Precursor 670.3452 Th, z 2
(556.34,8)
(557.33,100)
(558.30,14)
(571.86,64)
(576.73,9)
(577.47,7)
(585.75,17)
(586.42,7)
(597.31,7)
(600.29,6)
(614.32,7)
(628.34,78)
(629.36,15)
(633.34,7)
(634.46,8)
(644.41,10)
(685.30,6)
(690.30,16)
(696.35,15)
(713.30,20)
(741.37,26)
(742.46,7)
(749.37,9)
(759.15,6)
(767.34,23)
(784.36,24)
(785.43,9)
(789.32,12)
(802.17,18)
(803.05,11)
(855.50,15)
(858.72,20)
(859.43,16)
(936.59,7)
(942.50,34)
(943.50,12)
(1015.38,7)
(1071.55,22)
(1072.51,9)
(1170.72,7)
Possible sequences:
#1 AFNAFVAQAC(+57.02)LK, probability 90%
Calculated monoisotopic mass: 1338.6754 Da
Precursor error: +0.3 ppm
Intensity explained: 6%
Cleavages seen: 3 of 11
Species: Trypanosoma cruzi
Order not fixed by the main ion series: A1-A4, A7-K12
Peaks accounted for:
ion	m/z
y6	690.30
y7	789.32
y8	936.59
b6-17	633.34

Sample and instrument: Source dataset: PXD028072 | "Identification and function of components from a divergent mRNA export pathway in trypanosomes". Organism(s): Trypanosoma cruzi Dm28c. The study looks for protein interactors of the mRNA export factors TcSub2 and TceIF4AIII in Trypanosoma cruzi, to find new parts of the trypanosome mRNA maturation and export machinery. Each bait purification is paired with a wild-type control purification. Sample details: strain: Dm28c; genotype: wild type. Digest: trypsin. The experiment used LTQ Orbitrap XL ETD as its mass spectrometer. Low-resolution MS/MS; allow 0.5 m/z on fragment masses.